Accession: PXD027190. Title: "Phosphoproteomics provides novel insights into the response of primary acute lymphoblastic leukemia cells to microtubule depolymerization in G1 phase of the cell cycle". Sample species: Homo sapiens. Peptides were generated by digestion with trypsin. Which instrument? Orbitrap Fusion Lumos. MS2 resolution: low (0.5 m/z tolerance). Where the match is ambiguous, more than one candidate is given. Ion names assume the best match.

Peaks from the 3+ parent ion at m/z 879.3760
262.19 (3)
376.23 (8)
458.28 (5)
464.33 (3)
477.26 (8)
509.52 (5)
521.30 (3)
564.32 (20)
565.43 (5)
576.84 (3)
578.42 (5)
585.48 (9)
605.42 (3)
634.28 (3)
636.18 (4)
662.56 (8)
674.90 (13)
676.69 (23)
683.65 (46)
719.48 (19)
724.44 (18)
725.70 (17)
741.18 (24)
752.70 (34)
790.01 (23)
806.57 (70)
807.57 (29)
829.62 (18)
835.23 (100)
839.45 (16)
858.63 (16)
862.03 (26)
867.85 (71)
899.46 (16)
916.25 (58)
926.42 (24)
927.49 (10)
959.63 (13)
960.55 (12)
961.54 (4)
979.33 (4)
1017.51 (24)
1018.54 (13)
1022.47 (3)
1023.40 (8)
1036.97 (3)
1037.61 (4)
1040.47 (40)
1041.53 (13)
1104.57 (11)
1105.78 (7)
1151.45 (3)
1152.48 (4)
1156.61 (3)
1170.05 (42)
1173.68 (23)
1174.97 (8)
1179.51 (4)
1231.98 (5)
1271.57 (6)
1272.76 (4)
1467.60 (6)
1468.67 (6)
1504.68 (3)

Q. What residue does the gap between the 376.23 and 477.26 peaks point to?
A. Gap of 101.03 observed, consistent with residue mass 101.05 for threonine (T).

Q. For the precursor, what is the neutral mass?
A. Result 2635.106 Da; calc: (m/z − 1.00728) × 3.

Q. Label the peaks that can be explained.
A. 262.19 -> y2 | 376.23 -> y3 | 477.26 -> y4 | 564.32 -> y5 | 724.44 -> y6 | 839.45 -> y7 | 926.42 -> y8 | 1040.47 -> y9 | 585.48 -> y10++ | 683.65 -> y12++ | 916.25 -> y17++ | 959.63 -> y18++ | 458.28 -> b2 | 605.42 -> b3 | 719.48 -> b4 | 806.57 -> b5 | 1017.51 -> b8 | 1104.57 -> b9 | 1271.57 -> b10 | 1467.60 -> b12 | 899.46 -> b15++ | 1036.97 -> b17++ | 1022.47 -> y9-H2O | 1023.40 -> y9-NH3 | 1151.45 -> y10-H2O | 1152.48 -> y10-NH3 | 858.63 -> y16-H2O++ | 1173.68 -> b10-H3PO4 | 725.70 -> b12-H2O++ | 790.01 -> y15-H3PO4++ or b13-H2O++ | 565.43 -> y5 M+1 | 807.57 -> b5 M+1 | 927.49 -> y8 M+1 | 1018.54 -> b8 M+1 | 1041.53 -> y9 M+1 | 1272.76 -> b10 M+1 | 1468.67 -> b12 M+1

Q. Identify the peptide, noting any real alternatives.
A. [TMT6plex]-LDFNSPGGSS[Phospho]PVENSDC[Carbamidomethyl]STNSR [highly likely]

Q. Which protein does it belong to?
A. Little elongation complex subunit 1 (ICE1, Q9Y2F5), residues 935 to 956.

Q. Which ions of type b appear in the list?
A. b2, b3, b4, b5, b8, b9, b10, b12, b15 and b17.

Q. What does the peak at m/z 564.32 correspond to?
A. The peak at m/z 564.32 is y5: the last 5 residues (STNSR), charge 1+.